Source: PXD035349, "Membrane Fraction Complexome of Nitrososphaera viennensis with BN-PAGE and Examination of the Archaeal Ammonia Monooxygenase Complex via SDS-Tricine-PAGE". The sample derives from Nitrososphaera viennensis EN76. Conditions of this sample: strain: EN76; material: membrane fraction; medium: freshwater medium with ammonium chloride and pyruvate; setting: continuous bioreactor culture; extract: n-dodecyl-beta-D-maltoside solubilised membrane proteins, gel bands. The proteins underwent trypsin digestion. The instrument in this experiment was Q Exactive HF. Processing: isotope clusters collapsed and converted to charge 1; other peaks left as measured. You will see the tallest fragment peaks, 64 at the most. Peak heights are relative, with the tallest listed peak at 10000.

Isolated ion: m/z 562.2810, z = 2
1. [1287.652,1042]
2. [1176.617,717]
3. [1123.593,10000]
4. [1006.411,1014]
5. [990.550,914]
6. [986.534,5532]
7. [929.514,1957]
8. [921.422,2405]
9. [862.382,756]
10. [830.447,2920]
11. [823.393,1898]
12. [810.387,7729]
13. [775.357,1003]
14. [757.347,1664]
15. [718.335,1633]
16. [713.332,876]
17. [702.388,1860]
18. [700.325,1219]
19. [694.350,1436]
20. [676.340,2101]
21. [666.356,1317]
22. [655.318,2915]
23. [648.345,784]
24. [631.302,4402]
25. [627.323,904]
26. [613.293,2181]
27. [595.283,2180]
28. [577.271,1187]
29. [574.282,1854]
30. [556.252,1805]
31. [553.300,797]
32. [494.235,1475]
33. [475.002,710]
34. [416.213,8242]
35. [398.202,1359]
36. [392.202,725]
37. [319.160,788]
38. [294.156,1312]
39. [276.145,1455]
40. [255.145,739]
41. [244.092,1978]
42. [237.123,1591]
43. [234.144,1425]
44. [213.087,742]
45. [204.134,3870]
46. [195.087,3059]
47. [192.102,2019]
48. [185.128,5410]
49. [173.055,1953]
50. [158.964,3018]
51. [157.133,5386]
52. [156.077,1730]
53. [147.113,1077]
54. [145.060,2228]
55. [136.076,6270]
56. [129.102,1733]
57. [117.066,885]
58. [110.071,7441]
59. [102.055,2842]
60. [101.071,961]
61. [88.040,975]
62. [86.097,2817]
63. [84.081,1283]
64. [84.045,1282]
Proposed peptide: ALEPGTYHVH (very strong, 99%)
Precursor mass error: +1.5 ppm | Intensity explained: 34% | Bonds covered: 6 of 9 | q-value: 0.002 | From protein: Ammonia monooxygenase subunit B (amoB, A0A060HVN7) | Location: 119-128 | Protein's organism: Nitrososphaera viennensis | Termini: one end was not made by the enzyme | Order not shown by the fragments: A1-L2, G5-Y7
Peak assignments:
156.08: y1
255.15: y2
392.20: y3
713.33: y6
810.39: y7
185.13: b2
921.42: y8-H2O
157.13: a2
556.25: int PGTYH
655.32: int PGTYHV
84.05: Imm-E-H2O
86.10: Imm-L/I
102.06: Imm-E
110.07: Imm-H
136.08: Imm-Y